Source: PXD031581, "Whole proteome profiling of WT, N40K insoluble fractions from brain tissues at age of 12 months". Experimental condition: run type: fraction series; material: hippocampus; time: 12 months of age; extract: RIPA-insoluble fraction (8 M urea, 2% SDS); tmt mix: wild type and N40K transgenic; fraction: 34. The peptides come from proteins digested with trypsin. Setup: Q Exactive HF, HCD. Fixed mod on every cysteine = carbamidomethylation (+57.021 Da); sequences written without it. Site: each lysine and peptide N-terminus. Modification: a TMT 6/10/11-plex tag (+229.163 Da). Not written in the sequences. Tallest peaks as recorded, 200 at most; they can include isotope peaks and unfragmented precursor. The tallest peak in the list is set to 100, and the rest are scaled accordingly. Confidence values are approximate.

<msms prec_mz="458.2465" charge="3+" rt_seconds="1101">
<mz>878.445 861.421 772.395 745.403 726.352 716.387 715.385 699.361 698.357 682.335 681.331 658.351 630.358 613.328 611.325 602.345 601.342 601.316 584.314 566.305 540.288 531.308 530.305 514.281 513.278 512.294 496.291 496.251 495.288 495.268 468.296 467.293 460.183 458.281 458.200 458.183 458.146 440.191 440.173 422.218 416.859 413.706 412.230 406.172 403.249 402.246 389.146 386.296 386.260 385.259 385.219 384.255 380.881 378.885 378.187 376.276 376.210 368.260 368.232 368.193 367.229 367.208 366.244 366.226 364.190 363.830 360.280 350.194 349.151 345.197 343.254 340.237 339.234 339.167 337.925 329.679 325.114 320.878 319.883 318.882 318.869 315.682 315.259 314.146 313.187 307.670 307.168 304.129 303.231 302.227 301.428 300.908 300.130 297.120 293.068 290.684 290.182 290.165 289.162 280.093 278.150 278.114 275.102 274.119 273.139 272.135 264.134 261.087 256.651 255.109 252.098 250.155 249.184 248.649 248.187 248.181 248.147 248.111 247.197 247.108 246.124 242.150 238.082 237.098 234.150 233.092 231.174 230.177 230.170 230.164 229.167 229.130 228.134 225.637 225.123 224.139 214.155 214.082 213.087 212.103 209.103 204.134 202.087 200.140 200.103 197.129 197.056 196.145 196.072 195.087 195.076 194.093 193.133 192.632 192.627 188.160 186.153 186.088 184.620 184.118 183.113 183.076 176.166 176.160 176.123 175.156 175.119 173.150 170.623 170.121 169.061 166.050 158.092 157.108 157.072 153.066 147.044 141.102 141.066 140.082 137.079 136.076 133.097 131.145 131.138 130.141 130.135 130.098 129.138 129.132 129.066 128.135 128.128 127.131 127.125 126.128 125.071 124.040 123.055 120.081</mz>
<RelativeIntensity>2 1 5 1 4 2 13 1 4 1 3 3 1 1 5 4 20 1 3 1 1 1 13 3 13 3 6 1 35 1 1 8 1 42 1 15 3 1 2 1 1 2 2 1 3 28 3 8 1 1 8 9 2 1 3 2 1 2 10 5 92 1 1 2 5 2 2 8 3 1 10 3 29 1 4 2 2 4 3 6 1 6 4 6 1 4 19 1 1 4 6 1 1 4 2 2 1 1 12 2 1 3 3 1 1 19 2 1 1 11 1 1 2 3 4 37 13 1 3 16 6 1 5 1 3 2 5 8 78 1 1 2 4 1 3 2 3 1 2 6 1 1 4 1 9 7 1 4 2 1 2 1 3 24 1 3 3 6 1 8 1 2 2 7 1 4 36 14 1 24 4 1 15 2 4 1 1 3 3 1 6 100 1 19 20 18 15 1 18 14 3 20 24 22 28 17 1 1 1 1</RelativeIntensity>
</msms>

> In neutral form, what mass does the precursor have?
Take the m/z, subtract 1.00728, multiply what remains by 3, and you get 1371.718 Da.

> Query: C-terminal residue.
R (arginine).

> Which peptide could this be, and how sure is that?
HQYNAQLNR, 99%

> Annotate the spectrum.
| m/z | ion |
|---|---|
| 175.119 | y1 |
| 289.162 | y2 |
| 402.246 | y3 |
| 530.305 | y4 |
| 601.342 | y5 |
| 715.385 | y6 |
| 878.445 | y7 |
| 367.229 | b1 |
| 184.118 | b1++ |
| 495.288 | b2 |
| 248.147 | b2++ |
| 658.351 | b3 |
| 329.679 | b3++ |
| 772.395 | b4 |
| 422.218 | b5++ |
| 157.108 | y1-H2O |
| 158.092 | y1-NH3 |
| 272.135 | y2-NH3 |
| 385.219 | y3-NH3 |
| 512.294 | y4-H2O |
| 513.278 | y4-NH3 |
| 584.314 | y5-NH3 |
| 698.357 | y6-NH3 |
| 861.421 | y7-NH3 |
| 378.187 | b4-NH3++ |
| 413.706 | b5-NH3++ |
| 339.234 | a1 |
| 467.293 | a2 |
| 630.358 | a3 |
| 186.088 | int NA |
| 200.103 | int AQ |
| 200.140 | int LN-CO |
| 214.155 | int QL-CO |
| 228.134 | int LN |
| 242.150 | int QL |
| 278.114 | int YN |
| 313.187 | int AQL |
| 314.146 | int NAQ |
| 349.151 | int YNA |
| 406.172 | int QYN |
| 136.076 | imm Y |
| 230.170 | whole tag |
| 126.128 | tag reporter |
| 127.125 | tag reporter |
| 127.131 | tag reporter |
| 128.128 | tag reporter |
| 128.135 | tag reporter |
| 129.132 | tag reporter |
| 129.138 | tag reporter |
| 130.135 | tag reporter |
| 130.141 | tag reporter |
| 131.138 | tag reporter |
| 131.145 | tag reporter |
| 137.079 | imm Y isotope |
| 176.123 | y1 isotope |
| 184.620 | b1++ isotope |
| 231.174 | whole tag isotope |
| 248.649 | b2++ isotope |
| 273.139 | y2-NH3 isotope |
| 290.165 | y2 isotope |
| 340.237 | a1 isotope |
| 368.232 | b1 isotope |
| 403.249 | y3 isotope |
| 468.296 | a2 isotope |
| 496.291 | b2 isotope |
| 514.281 | y4-NH3 isotope |
| 531.308 | y4 isotope |
| 602.345 | y5 isotope |
| 699.361 | y6-NH3 isotope |
| 716.387 | y6 isotope |

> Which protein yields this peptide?
Trichoplein keratin filament-binding protein (Tchp, Q3TVW5), residues 275 to 283.